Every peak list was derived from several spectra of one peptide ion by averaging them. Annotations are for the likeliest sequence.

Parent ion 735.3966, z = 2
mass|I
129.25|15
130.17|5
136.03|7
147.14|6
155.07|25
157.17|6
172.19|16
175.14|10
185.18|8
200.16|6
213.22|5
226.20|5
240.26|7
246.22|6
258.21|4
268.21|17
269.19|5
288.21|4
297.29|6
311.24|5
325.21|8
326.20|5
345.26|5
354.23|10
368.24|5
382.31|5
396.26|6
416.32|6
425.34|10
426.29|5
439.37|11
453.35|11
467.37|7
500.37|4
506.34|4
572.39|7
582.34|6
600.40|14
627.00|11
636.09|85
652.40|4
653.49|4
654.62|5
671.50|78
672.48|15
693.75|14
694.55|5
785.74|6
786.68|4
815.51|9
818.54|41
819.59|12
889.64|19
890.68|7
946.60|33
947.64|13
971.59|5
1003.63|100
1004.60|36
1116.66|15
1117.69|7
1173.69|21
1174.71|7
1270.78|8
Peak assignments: 175.14 is y1 +R; 246.22 is y2 +A; 345.26 is y3 +V; 416.32 is y4 +A; 671.50 is y7 +PSA; 818.54 is y8 +F; 889.64 is y9 +A; 946.60 is y10 +G; 1003.63 is y11 +G; 1116.66 is y12 +L; 1173.69 is y13 +G; 1270.78 is y14 +P; 636.09 is y14^2; 129.25 is b2 +AG; 200.16 is b3 +A; 297.29 is b4 +P; 354.23 is b5 +G; 467.37 is b6 +L; 652.40 is b9 +GGA; 157.17 is y1-H2O; 653.49 is y7-H2O; 627.00 is y14-H2O^2; 506.34 is b7-H2O; 172.19 is a3; 439.37 is a6; 672.48 is y7 isotope; 819.59 is y8 isotope; 890.68 is y9 isotope; 947.64 is y10 isotope; 1004.60 is y11 isotope; 1117.69 is y12 isotope; 1174.71 is y13 isotope
Putative peptide: AGAPGLGGAFPSAAVAR
Match confidence: 99%
Modifications: none; Elemental formula: C65H104N20O19; Intensity explained: 72%; Bonds covered: 13 of 16

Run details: The sample is from Zea mays. Fragmented using HCD. MS2 resolution: low (0.5 m/z tolerance).